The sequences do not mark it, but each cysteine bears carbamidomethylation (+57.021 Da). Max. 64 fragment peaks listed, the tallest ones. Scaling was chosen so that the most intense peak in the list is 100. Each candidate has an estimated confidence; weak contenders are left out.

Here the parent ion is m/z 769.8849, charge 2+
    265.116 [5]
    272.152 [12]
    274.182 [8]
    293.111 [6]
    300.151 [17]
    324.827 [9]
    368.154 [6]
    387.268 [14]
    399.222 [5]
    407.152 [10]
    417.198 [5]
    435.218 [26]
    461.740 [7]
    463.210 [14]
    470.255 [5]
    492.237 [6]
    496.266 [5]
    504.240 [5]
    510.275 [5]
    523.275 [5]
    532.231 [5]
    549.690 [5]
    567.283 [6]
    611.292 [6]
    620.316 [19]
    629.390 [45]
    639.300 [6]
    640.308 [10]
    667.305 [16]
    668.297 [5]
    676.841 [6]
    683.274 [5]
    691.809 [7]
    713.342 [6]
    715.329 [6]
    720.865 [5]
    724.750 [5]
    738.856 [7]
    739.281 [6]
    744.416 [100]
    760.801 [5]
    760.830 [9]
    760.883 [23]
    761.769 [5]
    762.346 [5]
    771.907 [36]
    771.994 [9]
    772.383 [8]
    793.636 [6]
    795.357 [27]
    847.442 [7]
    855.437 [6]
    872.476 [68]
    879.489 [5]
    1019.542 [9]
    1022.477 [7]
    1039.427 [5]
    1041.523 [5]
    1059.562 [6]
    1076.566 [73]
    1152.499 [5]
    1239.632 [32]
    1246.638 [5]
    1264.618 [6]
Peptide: LGEYGFQN[Deamidated]ELIVR
Est. probability: 0.99
Calculated mass: 1537.7777 Da
Mass error: -14.6 ppm
Intensity explained: 66%
Residues the ladder does not order: G2-E3, V12-R13
What each peak is: 265.116: int(EY-CO) | 274.182: y2 | 293.111: int(EY) | 300.151: b3 | 368.154: int(YGF) | 387.268: y3 | 407.152: int(GEYG) | 435.218: a4 | 463.210: b4 | 510.275: y8++ | 620.316: y10++ | 629.390: y5 | 667.305: b6 | 713.342: y12++ | 744.416: y6 | 760.883: p-H2O++ | 795.357: b7 | 855.437: y7-NH3 | 872.476: y7 | 1019.542: y8 | 1039.427: b9 | 1076.566: y9 | 1152.499: b10 | 1239.632: y10

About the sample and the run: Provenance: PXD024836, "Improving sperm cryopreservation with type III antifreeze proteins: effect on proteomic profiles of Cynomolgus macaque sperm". Enzymatic digestion was performed using trypsin. Mass spectrometer used: timsTOF Pro.